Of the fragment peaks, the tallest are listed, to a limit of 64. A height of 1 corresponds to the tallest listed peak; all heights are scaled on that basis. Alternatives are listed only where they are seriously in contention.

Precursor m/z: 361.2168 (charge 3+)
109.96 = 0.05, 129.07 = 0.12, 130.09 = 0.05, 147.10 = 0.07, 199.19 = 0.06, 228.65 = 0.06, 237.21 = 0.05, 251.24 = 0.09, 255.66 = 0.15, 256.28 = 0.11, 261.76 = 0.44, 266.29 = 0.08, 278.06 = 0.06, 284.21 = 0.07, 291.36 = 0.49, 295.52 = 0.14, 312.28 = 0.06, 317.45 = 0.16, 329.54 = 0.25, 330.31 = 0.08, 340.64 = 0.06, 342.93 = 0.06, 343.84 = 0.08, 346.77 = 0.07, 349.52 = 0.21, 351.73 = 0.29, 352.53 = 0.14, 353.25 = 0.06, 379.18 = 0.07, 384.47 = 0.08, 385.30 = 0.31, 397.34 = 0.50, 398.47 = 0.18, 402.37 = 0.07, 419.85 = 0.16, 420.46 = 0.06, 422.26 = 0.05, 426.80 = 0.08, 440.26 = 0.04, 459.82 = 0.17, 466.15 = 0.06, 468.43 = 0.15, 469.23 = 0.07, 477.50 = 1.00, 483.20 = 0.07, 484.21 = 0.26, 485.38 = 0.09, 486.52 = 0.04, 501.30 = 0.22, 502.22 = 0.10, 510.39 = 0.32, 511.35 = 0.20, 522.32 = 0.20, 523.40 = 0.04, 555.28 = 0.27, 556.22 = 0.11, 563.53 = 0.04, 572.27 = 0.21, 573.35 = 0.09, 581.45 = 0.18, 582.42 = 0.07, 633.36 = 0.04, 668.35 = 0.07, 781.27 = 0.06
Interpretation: KDGTVALLHK (99%)
Calculated mass: 1080.6291 Da
Share of listed intensity explained: 50%
Cleavages seen: 7 of 9
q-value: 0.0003
Observed mass: 1080.629 Da
Residues the ladder does not order: G3-T4, L8-H9
Labelled peaks: 147.10 y1 +K, 397.34 y3 +LH, 199.19 y3^2, 510.39 y4 +L, 581.45 y5 +A, 291.36 y5^2, 419.85 y8^2 +GTV, 477.50 y9^2 +D, 402.37 b4, 501.30 b5 +V, 251.24 b5^2, 572.27 b6 +A, 385.30 b4-NH3, 555.28 b6-NH3, 468.43 b9^2 or y9-H2O^2, 398.47 y3 isotope, 502.22 b5 isotope, 556.22 b6-NH3 isotope, 573.35 b6 isotope, 582.42 y5 isotope

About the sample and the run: Derived from Oryza sativa. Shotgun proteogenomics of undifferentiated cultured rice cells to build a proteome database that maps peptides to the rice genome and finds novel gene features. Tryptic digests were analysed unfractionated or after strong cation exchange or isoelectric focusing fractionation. Sample details: material: undifferentiated cultured cells; extract: tryptic digest. Digestion was done with trypsin. The measurements were made on LTQ Orbitrap. Low-resolution MS/MS; allow 0.5 m/z on fragment masses.